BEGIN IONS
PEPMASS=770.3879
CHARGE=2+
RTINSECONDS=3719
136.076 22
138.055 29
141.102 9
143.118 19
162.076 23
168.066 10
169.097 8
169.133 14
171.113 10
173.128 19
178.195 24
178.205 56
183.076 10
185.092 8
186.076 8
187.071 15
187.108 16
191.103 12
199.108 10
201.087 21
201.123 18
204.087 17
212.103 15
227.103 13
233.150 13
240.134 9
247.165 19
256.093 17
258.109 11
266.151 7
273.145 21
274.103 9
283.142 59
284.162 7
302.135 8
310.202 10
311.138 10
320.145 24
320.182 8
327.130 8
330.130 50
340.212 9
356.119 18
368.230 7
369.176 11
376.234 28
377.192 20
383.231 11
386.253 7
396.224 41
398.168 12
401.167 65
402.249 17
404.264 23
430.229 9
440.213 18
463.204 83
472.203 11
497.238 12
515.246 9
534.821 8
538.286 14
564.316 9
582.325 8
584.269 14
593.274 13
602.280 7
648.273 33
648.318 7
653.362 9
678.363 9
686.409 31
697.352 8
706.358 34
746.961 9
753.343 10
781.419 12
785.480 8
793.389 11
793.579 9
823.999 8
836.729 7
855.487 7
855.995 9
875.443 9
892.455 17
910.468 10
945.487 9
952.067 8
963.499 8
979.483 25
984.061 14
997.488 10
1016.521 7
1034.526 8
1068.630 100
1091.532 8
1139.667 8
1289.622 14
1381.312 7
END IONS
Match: FYPNAISVAAGESIT (high, 99%)
PTMs: none
Elemental formula: C70H106N16O23
Mass error: -0.3 ppm
Explained intensity: 15%
Backbone bonds with an ion: 9 of 14
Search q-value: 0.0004
Protein: Plastocyanin (LOC112274486, A9RT82)
Neutral mass: 1538.761 Da
Order not fixed by the main ion series: F1-Y2, P3-A5, G11-E12, I14-T15
Fragment assignments: 136.08 -> imm Y, 233.15 -> y2, 283.14 -> a2, 311.14 -> b2, 320.18 -> y3, 593.27 -> b5, 648.32 -> y7, 678.36 -> a6, 706.36 -> b6, 793.39 -> b7, 892.46 -> b8, 945.49 -> b9-H2O, 963.50 -> b9, 1016.52 -> b10-H2O, 1034.53 -> b10, 1289.62 -> b13-H2O

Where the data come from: The origin of the sample is Physcomitrium patens. Peptidomic mass spectrometry of the moss Physcomitrella patens was used to validate translation of small open reading frames predicted in long non-coding RNAs. Recorded for this sample: material: gametophore; extract: endogenous peptides. Protease: none. Fragment spectra were generated by HCD and measured on Q Exactive HF.